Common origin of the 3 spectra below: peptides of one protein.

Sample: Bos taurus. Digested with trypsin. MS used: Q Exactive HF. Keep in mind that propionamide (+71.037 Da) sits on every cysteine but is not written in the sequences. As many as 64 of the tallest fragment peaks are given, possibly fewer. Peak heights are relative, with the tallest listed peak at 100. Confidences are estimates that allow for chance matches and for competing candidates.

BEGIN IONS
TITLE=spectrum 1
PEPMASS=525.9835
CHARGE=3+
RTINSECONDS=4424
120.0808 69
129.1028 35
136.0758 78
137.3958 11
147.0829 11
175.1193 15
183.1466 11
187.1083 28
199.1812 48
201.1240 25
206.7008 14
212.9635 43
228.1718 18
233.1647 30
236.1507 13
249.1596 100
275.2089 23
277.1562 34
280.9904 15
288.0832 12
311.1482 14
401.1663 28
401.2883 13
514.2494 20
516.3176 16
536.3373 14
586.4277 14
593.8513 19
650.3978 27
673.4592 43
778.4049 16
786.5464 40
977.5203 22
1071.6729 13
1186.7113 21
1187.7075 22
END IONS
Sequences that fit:
- IYIDDGLISLVVKK: very high
Fragment assignments: 249.1596 a2, 136.0758 immonium Y, 673.4592 y6, 786.5464 y7, 129.1028 y1-H2O, 277.1562 b2, 401.1663 int(IDDG), 650.3978 y12^2+, 201.1240 int(IS), 275.2089 y2, 1187.7075 y11 isotope, 1186.7113 y11, 593.8513 y11^2+, 228.1718 int(VK), 536.3373 y10^2+, 586.4277 y5, 1071.6729 y10, 288.0832 int(DDG)

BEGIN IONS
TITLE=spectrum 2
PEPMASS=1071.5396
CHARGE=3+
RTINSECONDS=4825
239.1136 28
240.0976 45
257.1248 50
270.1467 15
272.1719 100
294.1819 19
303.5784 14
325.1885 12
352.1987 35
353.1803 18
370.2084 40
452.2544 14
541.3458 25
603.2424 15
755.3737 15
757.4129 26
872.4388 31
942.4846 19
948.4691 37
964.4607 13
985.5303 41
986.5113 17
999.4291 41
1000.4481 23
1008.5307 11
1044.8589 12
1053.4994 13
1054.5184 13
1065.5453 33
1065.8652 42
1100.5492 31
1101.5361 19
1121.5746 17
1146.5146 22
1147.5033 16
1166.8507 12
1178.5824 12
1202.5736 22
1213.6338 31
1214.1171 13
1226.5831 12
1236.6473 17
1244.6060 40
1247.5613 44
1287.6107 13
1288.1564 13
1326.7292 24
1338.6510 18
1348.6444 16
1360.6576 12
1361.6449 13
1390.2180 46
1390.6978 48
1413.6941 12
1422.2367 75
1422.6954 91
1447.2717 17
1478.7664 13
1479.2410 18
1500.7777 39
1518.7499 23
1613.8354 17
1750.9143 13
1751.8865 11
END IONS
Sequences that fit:
- QQLPATM[Oxidation]ADTFLEHLCLLDIDSEPVVAR: very high
Fragment assignments: 257.1248 b2, 240.0976 b2-NH3, 1065.8652 parent-NH3^3+, 985.5303 y9, 370.2084 b3, 1500.7777 y13, 948.4691 y25^3+, 352.1987 b3-H2O, 1065.5453 parent-H2O^3+, 1100.5492 y10, 872.4388 y8, 1213.6338 y11, 239.1136 b2-H2O, 757.4129 y7, 541.3458 y5, 1326.7292 y12, 1202.5736 b11-H2O, 353.1803 b3-NH3, 1613.8354 y14, 603.2424 int(PATM[Oxidation]AD), 270.1467 int(PAT), 1478.7664 y26^2+, 1214.1171 y21^2+, 1287.6107 y22^2+, 1750.9143 y15, 1178.5824 y20^2+, 1413.6941 y25-NH3^2+

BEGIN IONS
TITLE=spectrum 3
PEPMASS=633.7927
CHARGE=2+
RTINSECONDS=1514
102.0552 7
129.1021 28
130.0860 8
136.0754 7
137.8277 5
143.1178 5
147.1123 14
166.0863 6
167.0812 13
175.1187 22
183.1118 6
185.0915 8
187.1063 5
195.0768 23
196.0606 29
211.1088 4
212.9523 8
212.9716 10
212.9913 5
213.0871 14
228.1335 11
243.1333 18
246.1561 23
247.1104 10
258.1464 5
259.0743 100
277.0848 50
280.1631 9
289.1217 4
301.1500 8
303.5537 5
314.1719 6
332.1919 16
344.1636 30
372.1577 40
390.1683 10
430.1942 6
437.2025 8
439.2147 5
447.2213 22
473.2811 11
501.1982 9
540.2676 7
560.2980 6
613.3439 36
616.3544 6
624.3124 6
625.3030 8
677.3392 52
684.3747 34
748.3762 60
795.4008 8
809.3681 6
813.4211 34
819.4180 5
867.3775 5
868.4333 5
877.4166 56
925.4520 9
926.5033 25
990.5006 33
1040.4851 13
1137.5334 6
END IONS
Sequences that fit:
- EM[Oxidation]IEAGM[Oxidation]NIAR: very high
Fragment assignments: 259.0743 b2-H2O, 748.3762 y7, 877.4166 y8, 677.3392 y6, 277.0848 b2, 372.1577 b3-H2O, 613.3439 y6-CH4SO, 684.3747 y7-CH4SO, 813.4211 y8-CH4SO, 990.5006 y9, 926.5033 y9-CH4SO, 246.1561 y2, 175.1187 y1, 243.1333 int(IE), 213.0871 b2-CH4SO, 473.2811 y4, 228.1335 int(NI), 390.1683 b3, 501.1982 b4-H2O, 102.0552 a1, 1137.5334 y10, 314.1719 int(IEA), 439.2147 y8^2+

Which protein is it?
Pyruvate kinase (PKLR, A0AAA9SCU3).

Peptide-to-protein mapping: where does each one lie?
QQLPATMADTFLEHLCLLDIDSEPVVAR (59-86), EMIEAGMNIAR (106-116), IYIDDGLISLVVKK (217-230).

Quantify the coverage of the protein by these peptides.
53 of 574 residues; coverage 9%.